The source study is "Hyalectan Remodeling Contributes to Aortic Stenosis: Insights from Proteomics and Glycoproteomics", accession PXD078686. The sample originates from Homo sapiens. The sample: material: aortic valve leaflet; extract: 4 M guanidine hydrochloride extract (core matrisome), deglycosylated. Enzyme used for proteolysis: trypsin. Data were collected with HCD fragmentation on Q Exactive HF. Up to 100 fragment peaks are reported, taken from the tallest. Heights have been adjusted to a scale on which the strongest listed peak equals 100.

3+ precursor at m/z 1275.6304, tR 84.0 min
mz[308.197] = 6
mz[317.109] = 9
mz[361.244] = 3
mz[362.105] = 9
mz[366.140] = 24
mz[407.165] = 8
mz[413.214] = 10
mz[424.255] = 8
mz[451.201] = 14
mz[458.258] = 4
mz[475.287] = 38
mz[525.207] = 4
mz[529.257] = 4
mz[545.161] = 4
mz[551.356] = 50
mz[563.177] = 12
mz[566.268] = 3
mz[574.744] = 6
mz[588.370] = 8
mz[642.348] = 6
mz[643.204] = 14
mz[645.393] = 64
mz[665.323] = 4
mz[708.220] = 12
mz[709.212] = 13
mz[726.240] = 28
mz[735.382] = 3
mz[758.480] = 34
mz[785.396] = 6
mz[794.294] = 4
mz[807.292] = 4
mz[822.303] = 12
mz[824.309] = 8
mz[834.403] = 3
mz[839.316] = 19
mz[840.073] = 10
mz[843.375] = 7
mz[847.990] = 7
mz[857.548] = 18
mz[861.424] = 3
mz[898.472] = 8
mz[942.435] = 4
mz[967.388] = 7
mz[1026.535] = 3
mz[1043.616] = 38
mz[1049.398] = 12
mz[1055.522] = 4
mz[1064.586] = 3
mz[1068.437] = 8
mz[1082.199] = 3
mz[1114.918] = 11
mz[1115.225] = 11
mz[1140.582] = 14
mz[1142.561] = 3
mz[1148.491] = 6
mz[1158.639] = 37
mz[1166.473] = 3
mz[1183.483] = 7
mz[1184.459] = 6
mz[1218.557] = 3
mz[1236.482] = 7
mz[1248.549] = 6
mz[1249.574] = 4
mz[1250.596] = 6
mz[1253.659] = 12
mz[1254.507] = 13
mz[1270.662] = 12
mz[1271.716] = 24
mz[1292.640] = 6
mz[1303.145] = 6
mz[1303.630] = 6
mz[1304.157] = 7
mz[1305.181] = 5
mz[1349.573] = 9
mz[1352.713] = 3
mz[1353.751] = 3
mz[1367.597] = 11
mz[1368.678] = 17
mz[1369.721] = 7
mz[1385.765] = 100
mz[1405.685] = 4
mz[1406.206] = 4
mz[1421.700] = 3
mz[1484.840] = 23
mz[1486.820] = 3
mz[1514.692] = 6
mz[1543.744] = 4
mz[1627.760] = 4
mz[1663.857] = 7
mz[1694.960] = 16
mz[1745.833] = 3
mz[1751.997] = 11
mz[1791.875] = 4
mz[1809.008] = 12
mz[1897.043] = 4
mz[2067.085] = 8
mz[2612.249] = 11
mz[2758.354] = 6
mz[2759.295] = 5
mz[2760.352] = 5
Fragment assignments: 361.244: y3 +TLK, 475.287: y4 +N, 588.370: y5 +I, 645.393: y6 +G, 758.480: y7 +I, 857.548: y8 +V, 1043.616: y10 +GE, 1158.639: y11 +D, 1271.716: y12 +L, 1385.765: y13 +N, 1484.840: y14 +V, 1694.960: y16 +PL, 847.990: y16++, 1751.997: y17 +G, 1809.008: y18 +G, 2067.085: y21 +GNS, 317.109: b3 +NSD, 563.177: b5 +MD, 726.240: b6 +Y, 839.316: b7 +I, 967.388: b8 +Q, 1068.437: b9 +T, 1254.507: b11 +DA, 1367.597: b12 +I, 458.258: y4-NH3, 1369.721: y27-H2O++, 545.161: b5-H2O, 708.220: b6-H2O, 709.212: b6-NH3, 822.303: b7-NH3, 1236.482: b11-H2O, 1349.573: b12-H2O, 362.105: int. DMD, 424.255: int. PLVN
Best match: NSDMDYIQTDAIINYGNSGGPLVNLDGEVIGINTLK as its M+1 isotope
Probability: 0.90
Not ruled out: n/a
Modifications: none
Molecular formula: C165H263N43O59S
Monoisotopic mass: 3822.8622 Da
Share of listed intensity explained: 58%
Backbone bonds with an ion: 23 of 35
Order not fixed by the main ion series: N1-D3, M4-D5, D10-A11, I13-Y15, G16-S18, P21-L22, G27-E28, T34-K36